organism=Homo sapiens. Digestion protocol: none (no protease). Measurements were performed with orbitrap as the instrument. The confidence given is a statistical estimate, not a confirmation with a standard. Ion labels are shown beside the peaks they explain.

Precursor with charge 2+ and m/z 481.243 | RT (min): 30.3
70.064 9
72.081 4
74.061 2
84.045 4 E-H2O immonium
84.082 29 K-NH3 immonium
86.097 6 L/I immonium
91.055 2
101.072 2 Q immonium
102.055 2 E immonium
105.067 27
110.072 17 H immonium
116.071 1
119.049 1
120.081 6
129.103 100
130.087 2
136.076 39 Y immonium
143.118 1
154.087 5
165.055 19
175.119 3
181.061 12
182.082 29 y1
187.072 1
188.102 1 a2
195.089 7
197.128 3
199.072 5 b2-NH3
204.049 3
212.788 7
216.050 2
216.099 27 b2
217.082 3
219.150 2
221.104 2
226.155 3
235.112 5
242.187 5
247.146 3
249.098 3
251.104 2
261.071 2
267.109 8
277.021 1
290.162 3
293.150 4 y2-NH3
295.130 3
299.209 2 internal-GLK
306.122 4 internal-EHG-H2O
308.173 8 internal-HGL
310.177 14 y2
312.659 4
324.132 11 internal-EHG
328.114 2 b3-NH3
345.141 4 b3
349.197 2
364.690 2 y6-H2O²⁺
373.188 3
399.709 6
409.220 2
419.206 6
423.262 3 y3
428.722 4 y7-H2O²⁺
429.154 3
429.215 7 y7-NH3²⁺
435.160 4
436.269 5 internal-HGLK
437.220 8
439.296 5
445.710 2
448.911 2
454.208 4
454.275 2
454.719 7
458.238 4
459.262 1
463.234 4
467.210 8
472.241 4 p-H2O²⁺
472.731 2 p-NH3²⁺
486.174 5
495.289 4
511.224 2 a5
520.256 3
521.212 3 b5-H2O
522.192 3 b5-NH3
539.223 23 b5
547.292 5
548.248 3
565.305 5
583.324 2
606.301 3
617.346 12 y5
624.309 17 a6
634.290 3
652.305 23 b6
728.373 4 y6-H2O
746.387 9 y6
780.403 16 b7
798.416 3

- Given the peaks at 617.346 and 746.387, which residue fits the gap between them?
  Between the peaks lies a gap of 129.041, matching glutamate (E), for which the residue mass is 129.043.

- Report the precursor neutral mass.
  First m/z − 1.00728, then × 2: 960.471 Da.

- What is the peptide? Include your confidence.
  SQEHGLKY
Probability correct: 98%
Alternative assignments: -

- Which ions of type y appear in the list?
  y1, y2, y3, y5 and y6.

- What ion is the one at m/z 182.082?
  The ion at m/z 182.082 is y1, corresponding to the last residue (Y), charge 1+.

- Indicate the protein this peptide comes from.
  Large ribosomal subunit protein bL20m (MRPL20, Q9BYC9), residues 76 to 83.

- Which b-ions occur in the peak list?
  b2, b3, b5, b6 and b7.